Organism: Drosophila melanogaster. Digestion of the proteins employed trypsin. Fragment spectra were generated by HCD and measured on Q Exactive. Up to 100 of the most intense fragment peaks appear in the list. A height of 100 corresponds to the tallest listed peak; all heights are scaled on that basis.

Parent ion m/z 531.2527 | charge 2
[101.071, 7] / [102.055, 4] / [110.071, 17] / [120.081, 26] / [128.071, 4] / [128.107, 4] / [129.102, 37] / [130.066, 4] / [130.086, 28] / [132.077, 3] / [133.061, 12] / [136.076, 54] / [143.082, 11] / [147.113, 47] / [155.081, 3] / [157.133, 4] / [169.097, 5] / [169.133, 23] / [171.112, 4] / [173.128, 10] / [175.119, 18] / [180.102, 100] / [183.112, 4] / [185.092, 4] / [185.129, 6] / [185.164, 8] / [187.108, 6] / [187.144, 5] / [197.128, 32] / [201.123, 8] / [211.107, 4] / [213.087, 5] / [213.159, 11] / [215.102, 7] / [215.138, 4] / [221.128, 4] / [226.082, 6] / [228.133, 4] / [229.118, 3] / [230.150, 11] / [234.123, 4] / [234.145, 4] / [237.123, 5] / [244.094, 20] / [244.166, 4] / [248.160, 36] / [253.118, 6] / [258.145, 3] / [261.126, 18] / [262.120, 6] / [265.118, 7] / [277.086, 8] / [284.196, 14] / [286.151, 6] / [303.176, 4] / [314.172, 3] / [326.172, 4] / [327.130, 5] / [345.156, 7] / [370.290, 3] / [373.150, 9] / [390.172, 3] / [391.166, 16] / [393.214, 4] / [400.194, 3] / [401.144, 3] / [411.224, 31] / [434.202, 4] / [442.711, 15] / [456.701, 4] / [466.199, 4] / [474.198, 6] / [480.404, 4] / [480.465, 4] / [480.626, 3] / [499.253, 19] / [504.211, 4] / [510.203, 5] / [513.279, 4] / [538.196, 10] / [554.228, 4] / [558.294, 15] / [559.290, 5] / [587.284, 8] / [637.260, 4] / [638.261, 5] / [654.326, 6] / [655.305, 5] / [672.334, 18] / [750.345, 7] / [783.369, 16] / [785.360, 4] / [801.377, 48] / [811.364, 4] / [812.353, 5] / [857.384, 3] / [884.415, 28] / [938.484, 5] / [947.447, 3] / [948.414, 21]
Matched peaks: 147.113 = y1 +K, 248.160 = y2 +T, 411.224 = y3 +Y, 558.294 = y4 +F, 672.334 = y5 +N, 801.377 = y6 +E, 948.414 = y7 +M(ox), 261.126 = b2 +LM(ox), 390.172 = b3 +E, 504.211 = b4 +N, 129.102 = y1-H2O, 130.086 = y1-NH3, 230.150 = y2-H2O, 393.214 = y3-H2O, 654.326 = y5-H2O, 655.305 = y5-NH3, 783.369 = y6-H2O, 884.415 = y7-CH4SO, 466.199 = y7-NH3^2, 197.128 = b2-CH4SO, 326.172 = b3-CH4SO, 587.284 = b5-CH4SO, 750.345 = b6-CH4SO, 499.253 = precursor-CH4SO^2, 538.196 = int M(ox)ENF, 554.228 = int ENFY, 102.055 = imm(E), 120.081 = imm(F), 136.076 = imm(Y)
Match: LM(ox)ENFYTK
Est. probability: 99%
Chemical formula: C48H72N10O15S
Share of listed intensity explained: 50%
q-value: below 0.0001
Precursor neutral mass: 1060.491 Da
Residues the ladder does not order: none